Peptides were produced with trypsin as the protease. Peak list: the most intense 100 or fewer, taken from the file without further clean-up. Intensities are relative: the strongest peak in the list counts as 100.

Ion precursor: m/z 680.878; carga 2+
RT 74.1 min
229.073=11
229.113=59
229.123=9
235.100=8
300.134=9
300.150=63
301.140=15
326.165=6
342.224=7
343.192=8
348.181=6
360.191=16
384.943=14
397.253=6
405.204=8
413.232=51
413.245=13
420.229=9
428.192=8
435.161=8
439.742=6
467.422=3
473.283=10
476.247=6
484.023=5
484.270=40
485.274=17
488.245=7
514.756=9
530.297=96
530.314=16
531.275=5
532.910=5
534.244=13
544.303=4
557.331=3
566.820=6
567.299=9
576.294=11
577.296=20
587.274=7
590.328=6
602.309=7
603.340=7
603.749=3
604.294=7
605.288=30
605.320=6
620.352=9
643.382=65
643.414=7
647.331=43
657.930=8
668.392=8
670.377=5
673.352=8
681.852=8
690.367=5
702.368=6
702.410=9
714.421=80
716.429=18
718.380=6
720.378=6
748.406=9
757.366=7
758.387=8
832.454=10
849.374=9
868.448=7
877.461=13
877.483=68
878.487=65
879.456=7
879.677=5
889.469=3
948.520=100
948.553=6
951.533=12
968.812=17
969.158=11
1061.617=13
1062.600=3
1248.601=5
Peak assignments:
360.19: y4
473.28: y5
530.30: y6
643.38: y7
714.42: y8
877.48: y9
948.52: y10
1061.62: y11
566.82: y12 2+
229.11: b2
300.15: b3
413.25: b4
484.27: b5
647.33: b6
718.38: b7
485.27: b5 M+1
878.49: y9 M+1
Candidates, best first: {"DIALAYALGIGGAR": "99%"}
Formula: C61H101N17O18
Theoretical neutral mass: 1359.7510 Da
Matched intensity: 56%
Backbone bonds with an ion: 9 of 13
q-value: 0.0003
Neutral mass: 1359.741 Da
Termini: one end was not made by the enzyme
Residues the ladder does not order: D1-I2, G11-R14